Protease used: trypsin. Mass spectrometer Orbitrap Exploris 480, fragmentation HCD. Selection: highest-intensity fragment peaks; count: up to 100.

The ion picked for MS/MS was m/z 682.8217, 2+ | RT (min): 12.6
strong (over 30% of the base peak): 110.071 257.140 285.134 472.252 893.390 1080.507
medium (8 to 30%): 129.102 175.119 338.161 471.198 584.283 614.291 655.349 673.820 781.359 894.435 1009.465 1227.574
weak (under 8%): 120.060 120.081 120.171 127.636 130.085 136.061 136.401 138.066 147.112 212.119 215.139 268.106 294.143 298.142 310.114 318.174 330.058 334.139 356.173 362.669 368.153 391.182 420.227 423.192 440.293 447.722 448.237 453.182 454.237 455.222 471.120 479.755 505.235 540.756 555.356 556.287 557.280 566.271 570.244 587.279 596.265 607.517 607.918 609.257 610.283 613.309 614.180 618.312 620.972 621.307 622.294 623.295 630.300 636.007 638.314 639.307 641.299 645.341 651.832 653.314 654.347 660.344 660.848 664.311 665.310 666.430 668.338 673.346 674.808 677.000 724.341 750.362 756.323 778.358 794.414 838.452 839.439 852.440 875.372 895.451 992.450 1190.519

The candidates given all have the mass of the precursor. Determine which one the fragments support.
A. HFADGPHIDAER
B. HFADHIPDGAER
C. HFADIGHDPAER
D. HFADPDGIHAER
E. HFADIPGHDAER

C, sequence HFADIGHDPAER. Matched ions (b and y): 13 for A, 13 for B, 23 for C, 13 for D and 16 for E.

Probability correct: 0.99
Fragment annotation: 110.071 imm H, 120.081 imm F, 175.119 y1, 257.140 a2, 285.134 b2, 298.142 internal PAE, 310.114 internal GHD, 334.139 internal FAD, 338.161 b3-H2O, 356.173 b3, 362.669 y6^2, 391.182 y7^2, 447.722 y8^2, 453.182 b4-H2O, 454.237 y4-H2O, 455.222 y4-NH3, 471.198 b4, 472.252 y4, 505.235 y9^2, 540.756 y10^2, 556.287 a5, 566.271 b5-H2O, 570.244 y5-NH3, 584.283 b5, 587.279 y5, 613.309 a6, 614.291 y11^2, 623.295 b6-H2O, 641.299 b6, 673.820 precursor-H2O^2, 724.341 y6, 750.362 a7, 778.358 b7, 781.359 y7, 875.372 b8-H2O, 893.390 b8, 894.435 y8, 992.450 y9-NH3, 1009.465 y9, 1080.507 y10, 1190.519 b11, 1227.574 y11